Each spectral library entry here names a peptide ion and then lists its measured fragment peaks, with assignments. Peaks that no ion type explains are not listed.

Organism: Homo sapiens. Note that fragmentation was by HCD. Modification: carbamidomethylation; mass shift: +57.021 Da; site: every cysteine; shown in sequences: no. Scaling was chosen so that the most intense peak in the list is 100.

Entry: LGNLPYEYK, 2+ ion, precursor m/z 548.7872
129.10 12 y1-H2O
130.09 4 y1-NH3
136.08 4 imm Y
143.12 10 a2
147.11 10 y1
171.11 22 b2
172.07 2 GN internal
200.14 15 NL-CO internal
228.14 2 NL internal
233.13 15 PY-CO internal
257.16 3 a3
261.12 21 PY internal
285.16 63 b3
292.17 3 y2-H2O
293.11 2 YE internal
310.18 25 y2
370.24 16 a4
390.17 35 PYE internal
398.24 4 b4
421.21 18 y3-H2O
439.22 4 y3
553.23 14 PYEY internal
602.28 10 y4
681.32 3 y5-H2O
699.33 100 y5
812.42 10 y6
926.47 5 y7
966.46 10 y8-NH3
983.49 19 y8
Estimated probability: 99%

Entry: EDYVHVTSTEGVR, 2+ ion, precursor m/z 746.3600
110.07 22 imm H
136.08 37 imm Y
175.12 23 y1
209.14 9 VH-CO internal
227.07 5 b2-H2O
237.13 11 VH internal
245.08 23 b2
331.21 8 y3
408.14 12 b3
493.26 67 y9++
624.31 7 y11++
624.82 8 y11++ isotope
644.27 27 b5
648.32 7 y6
737.35 31 parent-H2O++
743.33 8 b6
749.38 100 y7
848.44 63 y8
985.51 73 y9
1084.57 11 y10
Estimated probability: 99%

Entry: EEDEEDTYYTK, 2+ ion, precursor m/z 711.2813
102.06 76 a1
129.10 74 y1-H2O
130.09 24 y1-NH3
136.08 17 imm Y
147.11 48 y1
199.07 15 DT-H2O internal
217.08 40 DT internal
231.10 53 a2
241.08 100 b2-H2O
245.08 75 ED internal
248.16 70 y2
259.09 13 b2
265.12 11 TY internal
356.11 74 b3-H2O
374.11 13 b3
411.23 73 y3
574.29 22 y4
675.33 22 y5
790.36 45 y6
919.41 41 y7
1048.44 11 y8
Estimated probability: 99%